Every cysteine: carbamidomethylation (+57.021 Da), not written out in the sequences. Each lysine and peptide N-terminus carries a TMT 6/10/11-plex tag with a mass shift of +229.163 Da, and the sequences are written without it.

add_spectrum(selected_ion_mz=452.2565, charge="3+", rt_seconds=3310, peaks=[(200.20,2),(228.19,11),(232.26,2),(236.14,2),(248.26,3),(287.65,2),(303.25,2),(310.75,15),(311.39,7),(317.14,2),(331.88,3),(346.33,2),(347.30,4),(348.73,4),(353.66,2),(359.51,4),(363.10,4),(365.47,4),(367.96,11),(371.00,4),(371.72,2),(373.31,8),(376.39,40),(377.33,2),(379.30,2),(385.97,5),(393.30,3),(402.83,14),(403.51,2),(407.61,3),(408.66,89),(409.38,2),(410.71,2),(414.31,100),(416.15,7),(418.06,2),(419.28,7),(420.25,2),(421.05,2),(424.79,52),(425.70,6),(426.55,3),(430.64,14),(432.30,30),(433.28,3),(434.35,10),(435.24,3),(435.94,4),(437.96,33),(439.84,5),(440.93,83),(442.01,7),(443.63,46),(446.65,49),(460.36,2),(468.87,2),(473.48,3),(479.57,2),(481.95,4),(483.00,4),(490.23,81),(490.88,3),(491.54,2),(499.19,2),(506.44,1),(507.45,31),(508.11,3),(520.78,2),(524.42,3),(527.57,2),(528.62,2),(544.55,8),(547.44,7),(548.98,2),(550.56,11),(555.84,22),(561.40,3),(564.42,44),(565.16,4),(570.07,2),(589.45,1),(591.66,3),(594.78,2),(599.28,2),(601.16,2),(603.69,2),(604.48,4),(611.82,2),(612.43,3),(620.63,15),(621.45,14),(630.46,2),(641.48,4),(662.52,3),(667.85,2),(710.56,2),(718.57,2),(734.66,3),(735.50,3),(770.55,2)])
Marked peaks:
y1 376.39
y5++ 424.79
b2 507.45
b3 620.63
b4++ 367.96
y2 or b6++ 490.23
precursor-H2O+++ 446.65
y1 isotope 377.33
Proposed sequence: NYLNMNK
Match probability: 0.99
Close rivals: none found
PTMs: only the fixed ones
Mass error: -0.3 ppm
Cleavages seen: 4 of 6
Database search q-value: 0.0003
Protein match: Beta-galactoside alpha-2,6-sialyltransferase 1 (St6gal1, Q64685)
Taxon: Mus musculus
Stretches of unproven order: N1-Y2, M5-N6

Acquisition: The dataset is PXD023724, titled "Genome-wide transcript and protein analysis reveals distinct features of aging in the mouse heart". Organism of origin: Mus musculus. Whole hearts lysed in SDS buffer, reduced/alkylated, methanol/chloroform precipitated, Lys-C/trypsin digested, TMT 10-plex labelled, basic reversed-phase fractionated into 24 fractions, LC-MS/MS on Orbitrap Fusion. Sample conditions: strain: Diversity Outbred; material: heart; mixed in run: 10 mice of ages 6, 12 and 18 months, both sexes. Digestion of the proteins employed trypsin. Acquired on Orbitrap Fusion with CID. Fragment tolerance: 0.5 m/z.